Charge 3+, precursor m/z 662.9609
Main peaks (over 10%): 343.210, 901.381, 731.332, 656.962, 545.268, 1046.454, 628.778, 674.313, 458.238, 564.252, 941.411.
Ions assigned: y3 +PAR = 343.210, y4 +D = 458.238, y5 +S = 545.268, y6 +E = 674.313, y7 +G = 731.332, y16^2 = 901.381, b10^2 = 564.252, b11^2 +E = 628.778, prec-18^3 = 656.962
Best candidate: GKDGYKYEGEEGESDPAR (90%)
Precursor error: +0.3 ppm
Share of listed intensity explained: 91%
Bonds covered: 7 of 17
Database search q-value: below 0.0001
Source protein: 1,4-dihydroxy-2-naphthoyl-CoA synthase (menB, Q1D7L6)
Taxon: Myxococcus xanthus
Measured neutral mass: 1985.861 Da
Residues the ladder does not order: G1-K2, D3-E10, P16-R18

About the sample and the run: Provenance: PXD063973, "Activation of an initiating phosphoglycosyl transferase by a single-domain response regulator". Organism: Myxococcus xanthus DK 1622. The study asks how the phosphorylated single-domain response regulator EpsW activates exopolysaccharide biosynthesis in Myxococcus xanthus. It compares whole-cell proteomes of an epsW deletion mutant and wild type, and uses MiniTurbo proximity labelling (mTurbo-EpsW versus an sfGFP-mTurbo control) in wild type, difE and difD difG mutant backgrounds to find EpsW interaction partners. Conditions of this sample: strain: DK1622 background; material: cells. Enzymatic digestion was performed using trypsin. The instrument in this experiment was Orbitrap Exploris 480; ions were fragmented by HCD.